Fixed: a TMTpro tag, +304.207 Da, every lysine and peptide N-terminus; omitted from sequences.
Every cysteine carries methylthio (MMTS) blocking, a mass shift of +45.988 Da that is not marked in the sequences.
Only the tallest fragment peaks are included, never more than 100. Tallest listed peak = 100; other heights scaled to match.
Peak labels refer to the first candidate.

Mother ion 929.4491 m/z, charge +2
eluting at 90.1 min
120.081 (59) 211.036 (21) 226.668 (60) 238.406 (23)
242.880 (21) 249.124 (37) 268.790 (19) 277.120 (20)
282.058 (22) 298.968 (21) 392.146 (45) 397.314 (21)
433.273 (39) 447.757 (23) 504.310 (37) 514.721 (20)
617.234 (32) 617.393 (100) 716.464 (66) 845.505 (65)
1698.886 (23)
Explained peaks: 282.06 -> y2, 433.27 -> b1, 504.31 -> b2, 617.39 -> b3, 716.46 -> b4, 845.51 -> b5, 249.12 -> int EF-CO, 277.12 -> int EF, 392.15 -> int FED, 120.08 -> immonium F
Shortlist:
  QALVEFEDVLGACN [highly likely]
Chemical formula: C74[13C]7H129N17[15N]2O26S2; Cleavages seen: 6 of 13; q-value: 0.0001; Protein: Heterogeneous nuclear ribonucleoprotein L (HNRNPL, P14866); Protein positions: 139-152; Organism: Homo sapiens; Measured neutral mass: 1856.884 Da; Peptide ends: one end was not made by the enzyme; Stretches of unproven order: F6-A12, C13-N14

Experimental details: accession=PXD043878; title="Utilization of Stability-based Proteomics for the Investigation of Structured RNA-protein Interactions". The sample comes from Homo sapiens. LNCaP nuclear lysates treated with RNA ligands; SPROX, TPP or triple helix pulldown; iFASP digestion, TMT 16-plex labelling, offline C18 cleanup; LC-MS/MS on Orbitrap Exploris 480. Conditions of this sample: strain: LNCaP; material: nuclear lysate. Digestion of the proteins employed trypsin. The measurements used Orbitrap Exploris 480 as the mass spectrometer and HCD for fragmentation.